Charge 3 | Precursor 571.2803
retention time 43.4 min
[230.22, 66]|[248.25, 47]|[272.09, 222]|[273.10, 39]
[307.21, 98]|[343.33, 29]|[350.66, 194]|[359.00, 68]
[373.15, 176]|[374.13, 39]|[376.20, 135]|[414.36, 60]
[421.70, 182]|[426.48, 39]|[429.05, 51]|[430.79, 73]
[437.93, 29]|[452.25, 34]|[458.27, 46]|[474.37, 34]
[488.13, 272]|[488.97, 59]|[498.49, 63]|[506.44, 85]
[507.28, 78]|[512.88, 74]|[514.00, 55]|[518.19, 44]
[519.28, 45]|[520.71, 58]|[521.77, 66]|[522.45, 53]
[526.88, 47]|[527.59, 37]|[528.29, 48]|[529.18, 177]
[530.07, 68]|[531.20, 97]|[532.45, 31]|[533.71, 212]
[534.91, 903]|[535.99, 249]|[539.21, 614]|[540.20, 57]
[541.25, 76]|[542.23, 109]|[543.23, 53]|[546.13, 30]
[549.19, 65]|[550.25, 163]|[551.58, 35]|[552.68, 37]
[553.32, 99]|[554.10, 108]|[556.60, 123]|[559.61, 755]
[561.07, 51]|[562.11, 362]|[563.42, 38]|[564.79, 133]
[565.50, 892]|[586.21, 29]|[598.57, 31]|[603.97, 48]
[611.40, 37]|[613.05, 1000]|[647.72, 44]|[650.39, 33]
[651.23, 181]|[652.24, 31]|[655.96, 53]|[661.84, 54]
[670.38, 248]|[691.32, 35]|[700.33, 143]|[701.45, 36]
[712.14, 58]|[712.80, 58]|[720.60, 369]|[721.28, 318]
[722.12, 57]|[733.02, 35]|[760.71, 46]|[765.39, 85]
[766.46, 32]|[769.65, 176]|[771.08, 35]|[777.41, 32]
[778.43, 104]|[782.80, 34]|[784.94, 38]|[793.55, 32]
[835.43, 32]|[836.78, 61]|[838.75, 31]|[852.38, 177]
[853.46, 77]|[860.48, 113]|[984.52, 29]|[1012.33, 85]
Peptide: [TMT6plex]-LAQASC[Carbamidomethyl]SNYDTPR
ID confidence: 0.99
Modified residues: a TMT 6/10/11-plex tag on the N-terminus and carbamidomethylation on C6 | Chemical formula: C68[13C]4H115N20[15N]O25S | Intensity explained: 43% | Backbone bonds with an ion: 10 of 12 | Order not fixed by the main ion series: L1-Q3
Annotated peaks:
613.05  b9++
565.50  precursor-H2O+++
720.60  b11++
488.13  y4
670.38  b10++
272.09  y2
350.66  b5++
421.70  b6-H2O++
651.23  y5
852.38  y7
769.65  b12++
373.15  y3
550.25  y9++
700.33  b5
860.48  b6
542.23  b3
307.21  b4++
531.20  b8++
1012.33  y8
765.39  y6
853.46  y7 iso1
488.97  y4 iso1
543.23  b3 iso1
701.45  b5 iso1
766.46  y6 iso1
652.24  y5 iso1

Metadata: The study's record names Homo sapiens and Mus musculus. Sample details: material: hippocampus; tmt channels: Ubqln2 knockout and wild type littermates mixed; method: TMT10-plex SPS-MS3, Orbitrap Fusion; fraction: 3. Protease: trypsin. Fragmentation: CID. Fragments were measured at unit resolution, so match them within 0.5 m/z.